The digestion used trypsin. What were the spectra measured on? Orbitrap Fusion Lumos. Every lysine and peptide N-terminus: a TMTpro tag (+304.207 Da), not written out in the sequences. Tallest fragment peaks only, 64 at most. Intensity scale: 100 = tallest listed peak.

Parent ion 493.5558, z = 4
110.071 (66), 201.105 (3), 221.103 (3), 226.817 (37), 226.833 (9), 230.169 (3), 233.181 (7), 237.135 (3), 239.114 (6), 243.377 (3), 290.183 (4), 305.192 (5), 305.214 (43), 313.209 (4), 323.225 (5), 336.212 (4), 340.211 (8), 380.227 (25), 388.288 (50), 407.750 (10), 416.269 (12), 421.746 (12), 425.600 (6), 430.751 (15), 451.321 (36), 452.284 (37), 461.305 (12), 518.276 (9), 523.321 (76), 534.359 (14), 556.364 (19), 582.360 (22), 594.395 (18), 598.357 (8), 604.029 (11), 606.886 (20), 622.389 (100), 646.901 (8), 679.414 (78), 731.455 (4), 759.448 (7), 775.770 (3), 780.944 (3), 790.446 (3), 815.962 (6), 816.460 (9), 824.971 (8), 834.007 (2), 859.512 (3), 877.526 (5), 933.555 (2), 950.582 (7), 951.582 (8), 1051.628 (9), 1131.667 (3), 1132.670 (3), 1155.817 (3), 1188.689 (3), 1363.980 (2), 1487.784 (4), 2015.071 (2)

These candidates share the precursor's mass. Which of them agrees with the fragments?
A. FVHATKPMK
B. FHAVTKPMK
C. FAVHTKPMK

Option C. In terms of matched b and y ions, the counts are 11 for A, 11 for B and 13 for C.

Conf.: 99%
Assignments: b3 622.389 | y3 679.414 | b2 523.321 | Imm-H 110.071 | whole tag 305.214 | b1 452.284 | y1 451.321 | b4^2 380.227 | y2 582.360 | y5^2 606.886 | y4^2 556.364 | a3 594.395 | b5^2 430.751 | internal TK 534.359 | b5-H2O^2 421.746 | b6^2 646.901 | y3^2 340.211 | b4 759.448 | internal HT 239.114 | a4 731.455 | internal HT-H2O 221.103 | internal VH 237.135